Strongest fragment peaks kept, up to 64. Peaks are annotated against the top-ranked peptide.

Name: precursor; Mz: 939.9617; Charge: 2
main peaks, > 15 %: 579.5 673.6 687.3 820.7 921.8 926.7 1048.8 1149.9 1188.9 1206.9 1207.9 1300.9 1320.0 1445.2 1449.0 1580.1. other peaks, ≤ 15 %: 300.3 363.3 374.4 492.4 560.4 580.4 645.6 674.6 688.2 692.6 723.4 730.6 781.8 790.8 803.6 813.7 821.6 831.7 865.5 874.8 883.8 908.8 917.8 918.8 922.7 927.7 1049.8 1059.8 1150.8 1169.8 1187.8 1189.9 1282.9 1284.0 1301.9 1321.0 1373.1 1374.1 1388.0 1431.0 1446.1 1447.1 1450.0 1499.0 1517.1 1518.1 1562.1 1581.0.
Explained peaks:
363.3 y3
492.4 y4
579.5 y5
692.6 y6
820.7 y7
1048.8 y9
1149.9 y10
1206.9 y11
1320.0 y12
1449.0 y13
1580.1 y14
790.8 y14++
883.8 y15++
300.3 b2
560.4 b4
673.6 b5
730.6 b6
831.7 b7
1059.8 b9
1187.8 b10
1300.9 b11
1388.0 b12
1517.1 b13
1188.9 y11-H2O
1431.0 y13-H2O
1562.1 y14-H2O
781.8 y14-H2O++
874.8 y15-H2O++
813.7 b7-H2O
926.7 b8-H2O
1169.8 b10-H2O
1282.9 b11-H2O
1499.0 b13-H2O
645.6 a5
580.4 y5 13C
821.6 y7 13C
927.7 b8-H2O 13C
1049.8 y9 13C
1150.8 y10 13C
1207.9 y11 13C
1321.0 y12 13C
1450.0 y13 13C
1518.1 b13 13C
1581.0 y14 13C
Sequence: IWMELGTLDQISESEK
Posterior probability: 99%
PTMs: none
Formula: C82H131N19O29S
Share of listed intensity explained: 76%
Bonds covered: 12 of 15
Source protein: UTP--glucose-1-phosphate uridylyltransferase (SELMODRAFT_174313, D8RTW0)
Species: Selaginella moellendorffii
Neutral mass: 1877.909 Da

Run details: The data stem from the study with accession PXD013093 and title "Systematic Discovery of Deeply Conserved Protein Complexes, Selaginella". The sample derives from Selaginella moellendorffii. The digesting enzyme was trypsin. Analysis was carried out on Orbitrap Fusion Lumos. Fragments were measured at unit resolution, so match them within 0.5 m/z.